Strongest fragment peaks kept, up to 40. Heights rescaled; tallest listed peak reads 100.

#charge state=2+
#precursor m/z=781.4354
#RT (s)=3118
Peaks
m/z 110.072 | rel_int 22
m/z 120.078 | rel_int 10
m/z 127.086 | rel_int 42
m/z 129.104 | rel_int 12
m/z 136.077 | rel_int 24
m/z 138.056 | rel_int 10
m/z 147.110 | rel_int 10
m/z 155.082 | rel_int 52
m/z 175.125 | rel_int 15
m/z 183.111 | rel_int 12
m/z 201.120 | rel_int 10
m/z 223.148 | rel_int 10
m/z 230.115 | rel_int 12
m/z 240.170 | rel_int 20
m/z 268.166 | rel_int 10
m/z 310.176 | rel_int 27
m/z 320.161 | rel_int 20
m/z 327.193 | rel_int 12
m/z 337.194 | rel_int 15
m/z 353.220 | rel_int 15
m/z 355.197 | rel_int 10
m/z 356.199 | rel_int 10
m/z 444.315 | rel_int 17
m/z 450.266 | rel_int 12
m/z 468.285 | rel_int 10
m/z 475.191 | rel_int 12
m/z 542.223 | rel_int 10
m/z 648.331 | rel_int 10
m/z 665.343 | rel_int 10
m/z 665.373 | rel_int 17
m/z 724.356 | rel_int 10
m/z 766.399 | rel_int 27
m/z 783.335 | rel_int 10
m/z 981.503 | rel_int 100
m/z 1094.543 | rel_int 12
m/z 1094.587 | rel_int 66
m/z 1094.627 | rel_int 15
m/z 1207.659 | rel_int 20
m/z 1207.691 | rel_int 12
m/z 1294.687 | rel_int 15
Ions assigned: {"y8": 981.503, "y9": 1094.587, "b2": 155.082, "a2": 127.086, "y2": 310.176, "y6": 766.399, "Imm-Y": 136.077, "a3": 240.170, "y10": 1207.659, "y5": 665.373, "y11": 1294.687, "internal-QT": 230.115, "b5-18": 450.266, "b3": 268.166, "b4": 355.197, "b5": 468.285, "y5-17": 648.331}
Ranking:
1) GPLSLLSQTQNLYK (very strong, 99%)
Modifications: none
Theoretical neutral mass: 1560.8512 Da
Mass error: +3.3 ppm
Backbone bonds with an ion: 8 of 13
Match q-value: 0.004
Neutral mass: 1560.856 Da
Residues the ladder does not order: G1-P2, S7-Q8, Q10-L12, Y13-K14

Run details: organism=Cannabis sativa. The study asks how cadmium and zinc stress affect bast fibre formation in young hemp hypocotyls, and whether silicon protects against them. Plants were grown as control, silicon alone, cadmium, cadmium plus silicon, zinc, and zinc plus silicon, with 4 biological replicates each. Hypocotyl cell wall proteins were extracted in fractions and analysed by proteomics alongside microscopy. Sample details: material: hypocotyl; treatment: control. Enzyme: trypsin. The spectra come from TripleTOF 6600, and fragmentation was by CID.